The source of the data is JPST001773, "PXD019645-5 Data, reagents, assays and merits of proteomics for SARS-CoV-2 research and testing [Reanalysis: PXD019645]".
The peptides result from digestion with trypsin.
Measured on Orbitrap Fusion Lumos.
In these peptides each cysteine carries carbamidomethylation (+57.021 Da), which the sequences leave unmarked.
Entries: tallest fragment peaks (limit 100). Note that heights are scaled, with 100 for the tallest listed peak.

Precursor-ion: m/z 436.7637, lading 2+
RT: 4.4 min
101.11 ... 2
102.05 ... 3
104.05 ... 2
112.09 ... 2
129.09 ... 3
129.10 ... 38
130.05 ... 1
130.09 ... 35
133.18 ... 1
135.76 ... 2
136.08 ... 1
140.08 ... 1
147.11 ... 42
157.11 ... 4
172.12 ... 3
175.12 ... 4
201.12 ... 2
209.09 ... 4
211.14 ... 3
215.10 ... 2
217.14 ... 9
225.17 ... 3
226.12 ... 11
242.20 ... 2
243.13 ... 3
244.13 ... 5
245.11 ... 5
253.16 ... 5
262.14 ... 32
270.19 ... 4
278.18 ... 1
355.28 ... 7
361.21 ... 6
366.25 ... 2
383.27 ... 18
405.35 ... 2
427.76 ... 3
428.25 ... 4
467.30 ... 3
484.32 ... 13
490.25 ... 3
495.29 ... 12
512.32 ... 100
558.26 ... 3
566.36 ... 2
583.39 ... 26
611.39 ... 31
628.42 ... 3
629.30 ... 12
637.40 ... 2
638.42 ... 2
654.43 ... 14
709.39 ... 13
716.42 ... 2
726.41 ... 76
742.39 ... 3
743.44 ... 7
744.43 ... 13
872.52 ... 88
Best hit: RLIEVDK (80%); or RIIEVDK (20%)
I/L variants: identical fragment masses.
Neutral mass: 871.513 Da
Peak labels under the best match: 147.11 [y1]; 262.14 [y2]; 361.21 [y3]; 490.25 [y4]; 716.42 [y6]; 270.19 [b2]; 383.27 [b3]; 512.32 [b4]; 611.39 [b5]; 726.41 [b6]; 129.10 [y1-H2O]; 130.09 [y1-NH3]; 244.13 [y2-H2O]; 245.11 [y2-NH3]; 253.16 [b2-NH3]; 366.25 [b3-NH3]; 495.29 [b4-NH3]; 709.39 [b6-NH3]; 242.20 [a2]; 355.28 [a3]; 484.32 [a4]; 583.39 [a5]; 427.76 [p-H2O(2+)]; 428.25 [p-NH3(2+)]; 872.52 [p]; 215.10 [internal-VD]; 243.13 [internal-IE]; 101.11 [immonium K]; 102.05 [immonium E]; 112.09 [immonium R-NH3]